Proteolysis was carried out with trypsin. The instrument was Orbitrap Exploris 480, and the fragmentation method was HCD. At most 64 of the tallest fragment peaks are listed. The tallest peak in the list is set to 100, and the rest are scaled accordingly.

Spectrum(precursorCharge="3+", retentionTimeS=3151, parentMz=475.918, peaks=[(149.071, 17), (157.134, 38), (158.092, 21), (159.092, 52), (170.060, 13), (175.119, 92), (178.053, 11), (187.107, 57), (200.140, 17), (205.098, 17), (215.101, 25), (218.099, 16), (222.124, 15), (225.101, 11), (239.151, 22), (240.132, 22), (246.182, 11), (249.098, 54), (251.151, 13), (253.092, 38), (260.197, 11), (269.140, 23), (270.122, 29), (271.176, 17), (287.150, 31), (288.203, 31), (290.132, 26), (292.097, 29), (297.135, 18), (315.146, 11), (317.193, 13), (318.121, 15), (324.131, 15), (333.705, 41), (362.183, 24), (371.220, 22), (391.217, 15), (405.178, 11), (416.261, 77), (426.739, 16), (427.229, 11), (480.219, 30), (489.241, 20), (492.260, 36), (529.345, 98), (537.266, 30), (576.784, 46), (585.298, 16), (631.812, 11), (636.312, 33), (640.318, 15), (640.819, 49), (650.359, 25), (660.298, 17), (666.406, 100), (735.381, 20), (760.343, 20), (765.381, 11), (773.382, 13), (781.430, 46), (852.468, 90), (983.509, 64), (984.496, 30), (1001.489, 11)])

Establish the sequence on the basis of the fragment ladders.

A neutral mass of 1424.732 Da follows from the precursor at m/z 475.918 with charge 3+.

y ladder (C-terminus first), start = water + proton (19.018):
y1 175.119: +156.101 = R
y2 288.203: +113.084 = L/I
y3 416.261: +128.058 = Q
y4 529.345: +113.084 = L/I
y5 666.406: +137.061 = H
y6 781.430: +115.024 = D
y7 852.468: +71.038 = A
y8 983.509: +131.041 = M
End of the y ladder to MH+: 442.23 = a stretch of undetermined residues

Result: <gap 442.23>MADHLQLR, incomplete where a mass is shown. Any L could be I.

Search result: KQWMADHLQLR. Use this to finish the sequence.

Gap 442.23 -> KQW (442.233)
The whole peptide comes to 1424.735 Da, against 1424.732 measured.

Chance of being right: 0.99
Annotation:
mz,ion
158.092,y1-NH3+
159.092,immonium W
175.119,y1+
222.124,b3++
239.151,b2-H2O+
240.132,b2-NH3+
251.151,internal HL
253.092,internal DH
271.176,y2-NH3+
287.150,internal QW-CO
288.203,y2+
315.146,internal QW
324.131,internal ADH
333.705,y5++
391.217,y6++
416.261,y3+
426.739,y7++
492.260,y8++
529.345,y4+
576.784,y9-NH3++
585.298,y9++
640.318,y10-H2O++
640.819,y10-NH3++
666.406,y5+
760.343,b6+
781.430,y6+
852.468,y7+
983.509,y8+